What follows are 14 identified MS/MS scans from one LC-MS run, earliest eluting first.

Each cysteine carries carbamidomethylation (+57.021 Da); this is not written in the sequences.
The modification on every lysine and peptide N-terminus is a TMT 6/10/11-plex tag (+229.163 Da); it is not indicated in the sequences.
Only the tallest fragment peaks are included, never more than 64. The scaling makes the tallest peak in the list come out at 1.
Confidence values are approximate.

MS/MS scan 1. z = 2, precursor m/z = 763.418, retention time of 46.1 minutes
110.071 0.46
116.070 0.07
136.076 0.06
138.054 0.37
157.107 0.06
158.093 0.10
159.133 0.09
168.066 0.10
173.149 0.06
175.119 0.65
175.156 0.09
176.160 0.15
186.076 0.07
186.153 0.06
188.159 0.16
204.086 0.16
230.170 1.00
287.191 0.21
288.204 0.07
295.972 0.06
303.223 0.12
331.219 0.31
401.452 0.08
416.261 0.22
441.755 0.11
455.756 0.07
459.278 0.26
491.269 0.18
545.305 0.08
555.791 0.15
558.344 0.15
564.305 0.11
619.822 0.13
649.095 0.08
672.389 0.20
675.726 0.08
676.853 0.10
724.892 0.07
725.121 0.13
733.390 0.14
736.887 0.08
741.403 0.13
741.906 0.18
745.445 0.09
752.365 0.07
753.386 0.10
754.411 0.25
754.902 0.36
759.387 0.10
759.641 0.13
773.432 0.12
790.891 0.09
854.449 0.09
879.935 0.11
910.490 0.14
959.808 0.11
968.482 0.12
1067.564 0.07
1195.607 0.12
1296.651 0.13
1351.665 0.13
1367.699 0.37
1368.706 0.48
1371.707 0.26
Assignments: 175.119 [y1 +R], 288.204 [y2 +L], 416.261 [y3 +Q], 545.305 [y4 +E], 854.449 [y7 +THA], 968.482 [y8 +N], 1067.564 [y9 +V], 1195.607 [y10 +Q], 331.219 [b1 +T], 459.278 [b2 +Q], 558.344 [b3 +V], 672.389 [b4 +N], 773.432 [b5 +T], 910.490 [b6 +H], 455.756 [b6^2+], 491.269 [b7^2+ +A], 555.791 [b8^2+ +E], 619.822 [b9^2+ +Q], 157.107 [y1-H2O], 158.093 [y1-NH3], 303.223 [a1], 745.445 [a5], 754.411 [prec-H2O^2+], 754.902 [prec-NH3^2+], 110.071 [imm(H)], 230.170 [whole tag]
Assignment: TQVNTHAEQLR (prob. 99%)
Chemical formula: C61[13C]4H109N20[15N]O21
Calculated monoisotopic mass: 1524.8211 Da
Bonds covered: 10 of 10
Measured neutral mass: 1524.821 Da
Residues the ladder does not order: none

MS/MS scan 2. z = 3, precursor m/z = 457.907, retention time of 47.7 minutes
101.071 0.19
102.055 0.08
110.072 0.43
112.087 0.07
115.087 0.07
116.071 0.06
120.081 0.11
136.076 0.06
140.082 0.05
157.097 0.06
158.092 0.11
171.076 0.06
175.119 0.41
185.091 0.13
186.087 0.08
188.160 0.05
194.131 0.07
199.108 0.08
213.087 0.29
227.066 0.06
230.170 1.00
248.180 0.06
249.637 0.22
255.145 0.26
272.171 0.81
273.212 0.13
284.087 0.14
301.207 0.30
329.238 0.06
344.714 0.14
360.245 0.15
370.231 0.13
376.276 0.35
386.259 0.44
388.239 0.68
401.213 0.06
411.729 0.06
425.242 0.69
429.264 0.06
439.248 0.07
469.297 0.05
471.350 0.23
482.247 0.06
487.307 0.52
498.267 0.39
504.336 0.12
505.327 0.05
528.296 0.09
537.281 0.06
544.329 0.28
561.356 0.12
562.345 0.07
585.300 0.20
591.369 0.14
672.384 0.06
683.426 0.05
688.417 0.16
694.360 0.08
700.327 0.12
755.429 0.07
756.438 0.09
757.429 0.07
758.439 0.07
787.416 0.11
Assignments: 175.119 [y1 +R], 272.171 [y2 +P], 401.213 [y3 +E], 498.267 [y4 +P], 249.637 [y4^2+], 585.300 [y5 +S], 700.327 [y6 +D], 301.207 [b1 +A], 388.239 [b2 +S], 487.307 [b3 +V], 544.329 [b4 +G], 672.384 [b5 +Q], 787.416 [b6 +D], 158.092 [y1-NH3], 255.145 [y2-NH3], 370.231 [b2-H2O], 469.297 [b3-H2O], 273.212 [a1], 360.245 [a2], 157.097 [internal VG], 185.091 [internal SP], 186.087 [internal GQ], 101.071 [imm(Q)], 102.055 [imm(E)], 112.087 [imm(R-NH3)], 230.170 [whole tag]
Assignment: ASVGQDSPEPR (prob. 99%)
Chemical formula: C54[13C]4H95N16[15N]O21
Calculated monoisotopic mass: 1370.6993 Da
Bonds covered: 10 of 10
Measured neutral mass: 1370.699 Da
Residues the ladder does not order: none

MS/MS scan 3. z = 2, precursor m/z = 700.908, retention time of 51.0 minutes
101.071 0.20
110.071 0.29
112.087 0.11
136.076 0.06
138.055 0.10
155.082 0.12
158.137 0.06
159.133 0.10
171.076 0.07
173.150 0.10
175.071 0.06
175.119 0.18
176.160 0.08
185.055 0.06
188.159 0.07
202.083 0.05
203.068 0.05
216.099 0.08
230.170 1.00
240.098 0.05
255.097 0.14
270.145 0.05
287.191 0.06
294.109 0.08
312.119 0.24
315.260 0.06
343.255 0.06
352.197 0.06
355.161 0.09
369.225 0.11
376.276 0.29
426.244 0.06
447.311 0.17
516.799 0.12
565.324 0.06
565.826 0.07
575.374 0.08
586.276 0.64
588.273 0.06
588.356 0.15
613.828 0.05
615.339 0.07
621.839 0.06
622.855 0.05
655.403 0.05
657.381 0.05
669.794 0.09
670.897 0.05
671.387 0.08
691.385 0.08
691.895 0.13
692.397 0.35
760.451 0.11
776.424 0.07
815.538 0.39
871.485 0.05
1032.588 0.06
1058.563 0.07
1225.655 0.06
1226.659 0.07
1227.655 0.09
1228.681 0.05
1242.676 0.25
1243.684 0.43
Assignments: 175.119 [y1 +R], 369.225 [y3 +PP], 426.244 [y4 +G], 586.276 [y5 +C], 1058.563 [y7 +KD], 343.255 [b1 +I], 815.538 [b3 +KD], 1032.588 [b5 +CG], 516.799 [b5^2+], 565.324 [b6^2+ +P], 352.197 [y3-NH3], 315.260 [a1], 691.895 [prec-H2O^2+], 692.397 [prec-NH3^2+], 112.087 [imm(R-NH3)], 230.170 [whole tag], 565.826 [b6^2+ 13C]
Assignment: IKDCGPPR (prob. 98%)
Chemical formula: C55[13C]8H107N15[15N]2O16S
Calculated monoisotopic mass: 1399.8011 Da
Bonds covered: 6 of 7
Measured neutral mass: 1399.801 Da
Residues the ladder does not order: K2-D3

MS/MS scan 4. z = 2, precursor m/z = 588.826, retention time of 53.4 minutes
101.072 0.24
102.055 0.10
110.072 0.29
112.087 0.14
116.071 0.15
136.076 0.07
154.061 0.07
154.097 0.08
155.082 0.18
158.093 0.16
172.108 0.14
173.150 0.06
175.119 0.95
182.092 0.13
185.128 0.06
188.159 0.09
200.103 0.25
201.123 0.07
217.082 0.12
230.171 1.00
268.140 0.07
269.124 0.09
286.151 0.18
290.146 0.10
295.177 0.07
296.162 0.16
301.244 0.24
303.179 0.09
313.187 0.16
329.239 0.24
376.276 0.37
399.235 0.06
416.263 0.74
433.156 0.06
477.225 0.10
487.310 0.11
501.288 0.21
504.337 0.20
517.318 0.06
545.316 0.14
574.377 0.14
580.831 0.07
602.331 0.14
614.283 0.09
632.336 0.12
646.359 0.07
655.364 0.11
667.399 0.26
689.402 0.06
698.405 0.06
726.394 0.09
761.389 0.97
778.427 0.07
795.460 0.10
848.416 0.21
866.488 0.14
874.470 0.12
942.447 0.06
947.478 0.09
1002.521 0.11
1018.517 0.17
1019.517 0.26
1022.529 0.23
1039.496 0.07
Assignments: 175.119 [y1 +R], 303.179 [y2 +Q], 632.336 [y5 +TDI], 848.416 [y7 +SE], 329.239 [b1 +V], 416.263 [b2 +S], 545.316 [b3 +E], 646.359 [b4 +T], 761.389 [b5 +D], 874.470 [b6 +I], 1002.521 [b7 +Q], 158.093 [y1-NH3], 286.151 [y2-NH3], 399.235 [y3-NH3], 301.244 [a1], 517.318 [a3], 433.156 [internal SETD], 101.072 [imm(Q)], 102.055 [imm(E)], 112.087 [imm(R-NH3)], 230.171 [whole tag]
Assignment: VSETDIQR (prob. 99%)
Chemical formula: C46[13C]4H86N13[15N]O18
Calculated monoisotopic mass: 1175.6349 Da
Bonds covered: 7 of 7
Measured neutral mass: 1175.637 Da
Residues the ladder does not order: none

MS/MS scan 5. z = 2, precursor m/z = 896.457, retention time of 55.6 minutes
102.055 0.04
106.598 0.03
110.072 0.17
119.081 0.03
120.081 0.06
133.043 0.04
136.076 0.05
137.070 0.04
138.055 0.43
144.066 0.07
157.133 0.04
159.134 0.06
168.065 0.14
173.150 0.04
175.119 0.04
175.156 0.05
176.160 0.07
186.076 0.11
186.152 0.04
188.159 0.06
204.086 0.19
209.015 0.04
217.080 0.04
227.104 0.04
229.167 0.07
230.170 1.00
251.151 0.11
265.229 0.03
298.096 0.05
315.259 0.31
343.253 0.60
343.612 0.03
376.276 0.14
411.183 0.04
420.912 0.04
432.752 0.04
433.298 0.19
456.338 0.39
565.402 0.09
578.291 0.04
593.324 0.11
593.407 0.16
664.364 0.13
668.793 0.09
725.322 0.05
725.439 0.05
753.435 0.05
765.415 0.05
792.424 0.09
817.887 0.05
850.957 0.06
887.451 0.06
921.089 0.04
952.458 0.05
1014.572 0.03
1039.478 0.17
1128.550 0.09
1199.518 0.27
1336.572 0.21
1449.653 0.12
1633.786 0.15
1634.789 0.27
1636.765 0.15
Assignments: 376.276 [y1 +K], 433.298 [y2 +G], 593.324 [y3 +C], 664.364 [y4 +A], 792.424 [y5 +Q], 952.458 [y6 +C], 1039.478 [y7 +S], 1199.518 [y8 +C], 1336.572 [y9 +H], 668.793 [y9^2+], 1449.653 [y10 +L], 725.322 [y10^2+], 343.253 [b1 +I], 456.338 [b2 +L], 593.407 [b3 +H], 753.435 [b4 +C], 1128.550 [b7 +SCQ], 315.259 [a1], 565.402 [a3], 725.439 [a4], 887.451 [prec-H2O^2+], 251.151 [internal LH], 298.096 [internal HC], 411.183 [internal LHC], 110.072 [imm(H)], 133.043 [imm(C(cam))], 230.170 [whole tag]
Assignment: ILHCSCQACGK (prob. 99%)
Chemical formula: C68[13C]8H128N20[15N]2O21S3
Calculated monoisotopic mass: 1790.8996 Da
Bonds covered: 10 of 10
Measured neutral mass: 1790.899 Da
Residues the ladder does not order: none

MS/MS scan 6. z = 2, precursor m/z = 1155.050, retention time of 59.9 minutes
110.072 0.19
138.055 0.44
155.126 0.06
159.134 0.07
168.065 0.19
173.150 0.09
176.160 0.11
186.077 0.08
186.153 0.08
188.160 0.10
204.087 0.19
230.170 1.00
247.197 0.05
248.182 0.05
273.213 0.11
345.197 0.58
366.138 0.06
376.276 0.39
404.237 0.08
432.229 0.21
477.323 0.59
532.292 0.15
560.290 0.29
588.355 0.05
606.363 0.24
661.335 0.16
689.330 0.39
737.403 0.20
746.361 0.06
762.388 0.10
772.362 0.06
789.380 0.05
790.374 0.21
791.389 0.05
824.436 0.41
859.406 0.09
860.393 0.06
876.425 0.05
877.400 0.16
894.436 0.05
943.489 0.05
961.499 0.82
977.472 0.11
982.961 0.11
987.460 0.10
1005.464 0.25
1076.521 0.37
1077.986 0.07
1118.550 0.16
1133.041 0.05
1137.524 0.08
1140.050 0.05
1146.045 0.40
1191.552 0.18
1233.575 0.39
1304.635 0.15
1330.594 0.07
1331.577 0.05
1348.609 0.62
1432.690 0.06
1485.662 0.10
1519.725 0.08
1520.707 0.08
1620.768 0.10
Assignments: 376.276 [y1 +K], 477.323 [y2 +T], 606.363 [y3 +E], 737.403 [y4 +M], 824.436 [y5 +S], 961.499 [y6 +H], 1076.521 [y7 +D], 1191.552 [y8 +D], 1304.635 [y9 +L], 1432.690 [y10 +Q], 1519.725 [y11 +S], 1620.768 [y12 +T], 982.961 [y15^2+ +SQE], 345.197 [b1 +D], 432.229 [b2 +S], 560.290 [b3 +Q], 689.330 [b4 +E], 790.374 [b5 +T], 877.400 [b6 +S], 1005.464 [b7 +Q], 1118.550 [b8 +L], 1233.575 [b9 +D], 1348.609 [b10 +D], 1485.662 [b11 +H], 588.355 [y3-H2O], 943.489 [y6-H2O], 772.362 [b5-H2O], 859.406 [b6-H2O], 860.393 [b6-NH3], 987.460 [b7-H2O], 1330.594 [b10-H2O], 1331.577 [b10-NH3], 404.237 [a2], 532.292 [a3], 661.335 [a4], 977.472 [a7], 1146.045 [prec-H2O^2+], 110.072 [imm(H)], 230.170 [whole tag]
Assignment: DSQETSQLDDHSMETK (prob. 99%)
Chemical formula: C88[13C]8H155N23[15N]2O38S
Calculated monoisotopic mass: 2308.0895 Da
Bonds covered: 15 of 15
Measured neutral mass: 2308.085 Da
Residues the ladder does not order: none

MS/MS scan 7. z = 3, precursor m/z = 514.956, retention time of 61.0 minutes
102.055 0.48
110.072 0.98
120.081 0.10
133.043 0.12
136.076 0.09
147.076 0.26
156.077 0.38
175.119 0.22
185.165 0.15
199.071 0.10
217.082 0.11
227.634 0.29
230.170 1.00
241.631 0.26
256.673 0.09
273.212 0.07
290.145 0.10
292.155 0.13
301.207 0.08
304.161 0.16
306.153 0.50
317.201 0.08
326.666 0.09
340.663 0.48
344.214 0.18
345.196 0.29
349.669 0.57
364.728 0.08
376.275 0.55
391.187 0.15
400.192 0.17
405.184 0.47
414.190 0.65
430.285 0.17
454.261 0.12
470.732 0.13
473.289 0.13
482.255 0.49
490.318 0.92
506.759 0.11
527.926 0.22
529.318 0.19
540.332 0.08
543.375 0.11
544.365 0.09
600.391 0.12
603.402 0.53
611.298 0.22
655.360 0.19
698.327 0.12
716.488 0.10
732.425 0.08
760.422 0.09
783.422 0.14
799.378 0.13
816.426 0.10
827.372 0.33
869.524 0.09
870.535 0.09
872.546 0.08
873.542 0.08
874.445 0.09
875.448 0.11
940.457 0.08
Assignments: 376.275 [y1 +K], 490.318 [y2 +N], 603.402 [y3 +L], 716.488 [y4 +L], 345.196 [b1 +D], 482.255 [b2 +H], 241.631 [b2^2+], 611.298 [b3 +E], 306.153 [b3^2+], 698.327 [b4 +S], 349.669 [b4^2+], 827.372 [b5 +E], 414.190 [b5^2+], 940.457 [b6 +L], 470.732 [b6^2+], 473.289 [y2-NH3], 340.663 [b4-H2O^2+], 405.184 [b5-H2O^2+], 317.201 [a1], 454.261 [a2], 799.378 [a5], 199.071 [internal ES-H2O], 217.082 [internal ES], 102.055 [imm(E)], 110.072 [imm(H)], 230.170 [whole tag]
Assignment: DHESELLNK (prob. 99%)
Chemical formula: C61[13C]8H113N15[15N]2O22
Calculated monoisotopic mass: 1541.8455 Da
Bonds covered: 8 of 8
Measured neutral mass: 1541.846 Da
Residues the ladder does not order: none

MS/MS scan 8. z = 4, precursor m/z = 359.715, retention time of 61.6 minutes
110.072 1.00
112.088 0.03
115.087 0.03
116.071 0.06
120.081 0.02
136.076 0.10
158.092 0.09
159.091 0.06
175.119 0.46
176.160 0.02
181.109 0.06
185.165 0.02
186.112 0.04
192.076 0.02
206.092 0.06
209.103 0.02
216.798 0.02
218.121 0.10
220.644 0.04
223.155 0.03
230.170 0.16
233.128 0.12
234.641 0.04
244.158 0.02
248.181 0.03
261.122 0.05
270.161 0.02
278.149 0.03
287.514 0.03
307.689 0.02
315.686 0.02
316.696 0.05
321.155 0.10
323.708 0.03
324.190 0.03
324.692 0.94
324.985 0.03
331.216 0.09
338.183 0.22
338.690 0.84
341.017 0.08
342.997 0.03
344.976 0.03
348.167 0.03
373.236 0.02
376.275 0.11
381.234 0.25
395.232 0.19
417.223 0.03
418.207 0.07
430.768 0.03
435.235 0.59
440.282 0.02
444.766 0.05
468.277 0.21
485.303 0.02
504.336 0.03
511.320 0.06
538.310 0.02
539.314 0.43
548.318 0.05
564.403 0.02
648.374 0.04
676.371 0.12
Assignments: 175.119 [y1 +R], 338.183 [y2 +Y], 435.235 [y3 +P], 218.121 [y3^2+], 548.318 [y4 +I], 331.216 [b1 +T], 468.277 [b2 +H], 234.641 [b2^2+], 539.314 [b3 +A], 270.161 [b3^2+], 676.371 [b4 +H], 338.690 [b4^2+], 395.232 [b5^2+ +I], 444.766 [b6^2+ +V], 158.092 [y1-NH3], 321.155 [y2-NH3], 417.223 [y3-H2O], 418.207 [y3-NH3], 315.686 [y5-NH3^2+], 440.282 [a2], 511.320 [a3], 648.374 [a4], 181.109 [internal HA-CO], 209.103 [internal HA], 233.128 [internal PY-CO], 261.122 [internal PY], 110.072 [imm(H)], 112.088 [imm(R-NH3)], 136.076 [imm(Y)], 230.170 [whole tag]
Assignment: THAHIVIPYR (prob. 99%)
Chemical formula: C64[13C]4H107N18[15N]O15
Calculated monoisotopic mass: 1434.8299 Da
Bonds covered: 9 of 9
Measured neutral mass: 1434.831 Da
Residues the ladder does not order: none

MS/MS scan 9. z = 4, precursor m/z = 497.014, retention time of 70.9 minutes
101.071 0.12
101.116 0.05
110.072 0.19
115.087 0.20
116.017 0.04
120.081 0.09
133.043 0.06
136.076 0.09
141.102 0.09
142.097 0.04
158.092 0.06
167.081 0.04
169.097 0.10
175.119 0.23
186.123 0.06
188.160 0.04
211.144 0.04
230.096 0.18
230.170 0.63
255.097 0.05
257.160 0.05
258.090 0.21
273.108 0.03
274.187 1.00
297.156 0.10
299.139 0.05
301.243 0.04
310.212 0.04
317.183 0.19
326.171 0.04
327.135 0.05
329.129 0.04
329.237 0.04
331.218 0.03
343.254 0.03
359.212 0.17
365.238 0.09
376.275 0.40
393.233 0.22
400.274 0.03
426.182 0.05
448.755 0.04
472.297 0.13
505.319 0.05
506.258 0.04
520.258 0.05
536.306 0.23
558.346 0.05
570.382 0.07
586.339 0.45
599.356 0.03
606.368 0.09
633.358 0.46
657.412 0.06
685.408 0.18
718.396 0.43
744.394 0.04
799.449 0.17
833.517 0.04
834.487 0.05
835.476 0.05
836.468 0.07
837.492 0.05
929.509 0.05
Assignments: 376.275 [y1 +K], 536.306 [y2 +C], 633.358 [y3 +P], 317.183 [y3^2+], 929.509 [y6 +PAQ], 359.212 [b1 +E], 472.297 [b2 +L], 586.339 [b3 +N], 685.408 [b4 +V], 799.449 [b5 +N], 744.394 [y4-NH3], 331.218 [a1], 558.346 [a3], 657.412 [a4], 297.156 [internal PAQ], 329.129 [internal CPA], 426.182 [internal PCPA], 101.071 [imm(Q)], 133.043 [imm(C(cam))], 230.170 [whole tag]
Assignment: ELNVNPCPAQPCK (prob. 99%)
Chemical formula: C79[13C]8H143N21[15N]2O25S2
Calculated monoisotopic mass: 1984.0276 Da
Bonds covered: 9 of 12
Measured neutral mass: 1984.027 Da
Residues the ladder does not order: P6-C7, P8-Q10

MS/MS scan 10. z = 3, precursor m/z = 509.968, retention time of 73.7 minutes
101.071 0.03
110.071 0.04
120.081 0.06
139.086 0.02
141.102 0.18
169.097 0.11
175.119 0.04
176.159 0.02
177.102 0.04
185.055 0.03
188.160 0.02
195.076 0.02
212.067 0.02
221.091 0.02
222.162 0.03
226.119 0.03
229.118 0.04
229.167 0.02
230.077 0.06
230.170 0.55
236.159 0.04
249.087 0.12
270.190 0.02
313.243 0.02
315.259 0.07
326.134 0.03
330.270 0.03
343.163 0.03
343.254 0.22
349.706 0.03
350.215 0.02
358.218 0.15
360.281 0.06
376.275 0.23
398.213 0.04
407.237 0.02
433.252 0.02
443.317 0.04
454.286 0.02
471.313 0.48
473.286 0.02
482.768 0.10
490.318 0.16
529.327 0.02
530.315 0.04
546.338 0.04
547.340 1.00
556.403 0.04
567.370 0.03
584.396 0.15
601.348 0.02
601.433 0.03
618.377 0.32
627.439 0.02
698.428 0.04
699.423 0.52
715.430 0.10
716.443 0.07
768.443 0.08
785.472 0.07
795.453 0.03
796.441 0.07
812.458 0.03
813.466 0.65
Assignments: 376.275 [y1 +K], 490.318 [y2 +N], 547.340 [y3 +G], 618.377 [y4 +A], 715.430 [y5 +P], 358.218 [y5^2+], 343.254 [b1 +L], 471.313 [b2 +Q], 584.396 [b3 +L], 699.423 [b4 +D], 813.466 [b5 +N], 529.327 [y3-H2O], 530.315 [y3-NH3], 601.348 [y4-NH3], 349.706 [y5-NH3^2+], 454.286 [b2-NH3], 567.370 [b3-NH3], 795.453 [b5-H2O], 796.441 [b5-NH3], 315.259 [a1], 443.317 [a2], 556.403 [a3], 785.472 [a5], 141.102 [internal PA-CO], 169.097 [internal PA], 226.119 [internal PAG], 229.118 [internal LD], 230.077 [internal DN], 343.163 [internal LDN], 101.071 [imm(Q)], 230.170 [whole tag]
Assignment: LQLDNPAGNK (prob. 99%)
Chemical formula: C61[13C]8H116N16[15N]2O20
Calculated monoisotopic mass: 1526.8822 Da
Bonds covered: 9 of 9
Measured neutral mass: 1526.882 Da
Residues the ladder does not order: none

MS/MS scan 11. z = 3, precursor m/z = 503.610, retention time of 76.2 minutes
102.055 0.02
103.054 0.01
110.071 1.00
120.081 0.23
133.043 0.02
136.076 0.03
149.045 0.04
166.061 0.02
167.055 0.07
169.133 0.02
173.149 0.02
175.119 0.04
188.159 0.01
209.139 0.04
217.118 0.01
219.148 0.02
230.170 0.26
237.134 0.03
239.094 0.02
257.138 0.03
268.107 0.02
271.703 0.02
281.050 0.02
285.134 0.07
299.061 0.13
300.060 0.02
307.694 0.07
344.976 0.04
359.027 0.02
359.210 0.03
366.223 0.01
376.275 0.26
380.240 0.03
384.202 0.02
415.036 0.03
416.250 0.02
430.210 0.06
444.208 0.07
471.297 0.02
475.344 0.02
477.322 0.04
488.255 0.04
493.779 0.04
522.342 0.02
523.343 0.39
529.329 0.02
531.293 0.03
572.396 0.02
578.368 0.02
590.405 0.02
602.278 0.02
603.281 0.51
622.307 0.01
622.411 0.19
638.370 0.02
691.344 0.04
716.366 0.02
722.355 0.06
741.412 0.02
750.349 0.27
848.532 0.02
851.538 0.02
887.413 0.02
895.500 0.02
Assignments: 376.275 [y1 +K], 523.343 [y2 +F], 622.411 [y3 +V], 380.240 [y4^2+ +H], 359.210 [b1 +E], 488.255 [b2 +E], 603.281 [b3 +D], 750.349 [b4 +F], 887.413 [b5 +H], 444.208 [b5^2+], 722.355 [a4], 209.139 [internal HV-CO], 237.134 [internal HV], 257.138 [internal FH-CO], 285.134 [internal FH], 384.202 [internal FHV], 102.055 [imm(E)], 110.071 [imm(H)], 120.081 [imm(F)], 230.170 [whole tag]
Assignment: EEDFHVFK (prob. 99%)
Chemical formula: C65[13C]8H107N13[15N]2O19
Calculated monoisotopic mass: 1507.8077 Da
Bonds covered: 7 of 7
Measured neutral mass: 1507.808 Da
Residues the ladder does not order: none

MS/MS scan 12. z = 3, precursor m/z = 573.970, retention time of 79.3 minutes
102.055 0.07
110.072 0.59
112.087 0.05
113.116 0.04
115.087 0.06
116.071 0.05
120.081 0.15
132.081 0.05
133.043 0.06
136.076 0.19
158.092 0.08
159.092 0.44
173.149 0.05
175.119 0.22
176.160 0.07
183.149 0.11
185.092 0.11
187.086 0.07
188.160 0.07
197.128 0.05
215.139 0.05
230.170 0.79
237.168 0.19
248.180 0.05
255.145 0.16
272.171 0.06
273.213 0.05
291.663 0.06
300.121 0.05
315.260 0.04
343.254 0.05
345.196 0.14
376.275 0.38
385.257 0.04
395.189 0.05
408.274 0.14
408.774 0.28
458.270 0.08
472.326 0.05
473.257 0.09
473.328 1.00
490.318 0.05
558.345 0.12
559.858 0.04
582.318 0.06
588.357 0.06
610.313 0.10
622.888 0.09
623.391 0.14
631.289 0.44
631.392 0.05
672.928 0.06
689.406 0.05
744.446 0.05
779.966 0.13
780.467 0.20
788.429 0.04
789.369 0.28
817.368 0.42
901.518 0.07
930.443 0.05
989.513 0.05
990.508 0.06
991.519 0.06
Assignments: 376.275 [y1 +K], 473.328 [y2 +P], 237.168 [y2^2+], 588.357 [y3 +D], 689.406 [y4 +T], 345.196 [b1 +D], 631.289 [b4 +NDG], 817.368 [b5 +W], 930.443 [b6 +I], 789.369 [a5], 159.092 [imm(W)], 230.170 [whole tag]
Assignment: DNDGWITTDPK (prob. 99%)
Chemical formula: C70[13C]8H120N16[15N]2O25
Calculated monoisotopic mass: 1718.8881 Da
Bonds covered: 8 of 10
Measured neutral mass: 1718.888 Da
Residues the ladder does not order: N2-G4

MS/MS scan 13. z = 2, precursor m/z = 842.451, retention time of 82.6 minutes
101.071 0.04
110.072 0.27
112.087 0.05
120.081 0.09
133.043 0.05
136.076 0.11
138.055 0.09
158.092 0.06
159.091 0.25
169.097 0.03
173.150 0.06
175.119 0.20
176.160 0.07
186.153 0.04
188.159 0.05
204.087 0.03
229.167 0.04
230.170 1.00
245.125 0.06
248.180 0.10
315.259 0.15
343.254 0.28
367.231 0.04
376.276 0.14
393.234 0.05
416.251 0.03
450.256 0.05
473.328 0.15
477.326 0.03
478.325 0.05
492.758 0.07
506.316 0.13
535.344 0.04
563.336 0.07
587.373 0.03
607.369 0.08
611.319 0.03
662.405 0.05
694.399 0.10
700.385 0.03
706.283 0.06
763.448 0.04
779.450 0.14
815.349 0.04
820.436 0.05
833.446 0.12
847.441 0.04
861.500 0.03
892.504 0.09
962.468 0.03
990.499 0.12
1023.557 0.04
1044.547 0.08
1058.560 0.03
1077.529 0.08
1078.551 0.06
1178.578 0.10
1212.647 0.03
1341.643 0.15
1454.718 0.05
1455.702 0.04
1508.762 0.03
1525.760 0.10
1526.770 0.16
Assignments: 175.119 [y1 +R], 990.499 [y9], 1077.529 [y10 +S], 1178.578 [y11 +T], 1341.643 [y12 +Y], 343.254 [b1 +L], 506.316 [b2 +Y], 607.369 [b3 +T], 694.399 [b4 +S], 892.504 [b6 +PT], 158.092 [y1-NH3], 245.125 [y2-NH3], 315.259 [a1], 478.325 [a2], 833.446 [prec-H2O^2+], 112.087 [imm(R-NH3)], 136.076 [imm(Y)], 159.091 [imm(W)], 230.170 [whole tag]
Assignment: LYTSPTWSASVSR (prob. 99%)
Chemical formula: C73[13C]4H119N18[15N]O23
Calculated monoisotopic mass: 1682.8831 Da
Bonds covered: 6 of 12
Measured neutral mass: 1682.887 Da
Residues the ladder does not order: P5-T6, W7-S12

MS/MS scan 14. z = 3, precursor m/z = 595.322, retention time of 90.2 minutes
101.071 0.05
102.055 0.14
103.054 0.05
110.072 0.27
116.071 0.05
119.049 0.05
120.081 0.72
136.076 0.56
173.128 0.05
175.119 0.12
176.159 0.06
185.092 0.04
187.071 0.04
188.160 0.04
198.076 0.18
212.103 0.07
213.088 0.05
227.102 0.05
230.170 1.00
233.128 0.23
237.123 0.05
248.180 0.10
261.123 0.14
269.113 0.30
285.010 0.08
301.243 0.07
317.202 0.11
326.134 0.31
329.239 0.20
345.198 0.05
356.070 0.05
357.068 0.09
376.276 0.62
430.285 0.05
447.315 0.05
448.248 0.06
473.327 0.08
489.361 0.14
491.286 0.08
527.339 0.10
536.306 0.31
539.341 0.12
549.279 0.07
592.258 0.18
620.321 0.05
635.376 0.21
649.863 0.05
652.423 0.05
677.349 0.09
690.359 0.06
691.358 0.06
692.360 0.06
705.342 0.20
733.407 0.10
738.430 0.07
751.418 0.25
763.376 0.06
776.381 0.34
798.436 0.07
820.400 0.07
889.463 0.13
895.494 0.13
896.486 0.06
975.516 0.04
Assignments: 376.276 [y1 +K], 536.306 [y2 +C], 635.376 [y3 +V], 798.436 [y4 +Y], 895.494 [y5 +P], 448.248 [y5^2+], 345.198 [b1 +D], 592.258 [b3 +CS], 705.342 [b4 +I], 776.381 [b5 +A], 889.463 [b6 +L], 317.202 [a1], 677.349 [a4], 136.076 [imm(Y)], 230.170 [whole tag]
Assignment: DCSIALPYVCK (prob. 99%)
Chemical formula: C73[13C]8H132N16[15N]2O22S2
Calculated monoisotopic mass: 1782.9414 Da
Bonds covered: 9 of 10
Measured neutral mass: 1782.944 Da
Residues the ladder does not order: C2-S3

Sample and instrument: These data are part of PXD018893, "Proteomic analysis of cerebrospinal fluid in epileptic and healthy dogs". Taxonomy: Canis lupus familiaris. Cerebrospinal fluid proteomes of healthy dogs, dogs with idiopathic epilepsy with or without antiepileptic medication, and dogs with seizures due to structural brain abnormalities were compared. Individual samples were TMT-labelled and multiplexed with a pooled internal standard. The sample: material: cerebrospinal fluid. Cleavage enzyme: trypsin. The experiment used Q Exactive Plus as its mass spectrometer.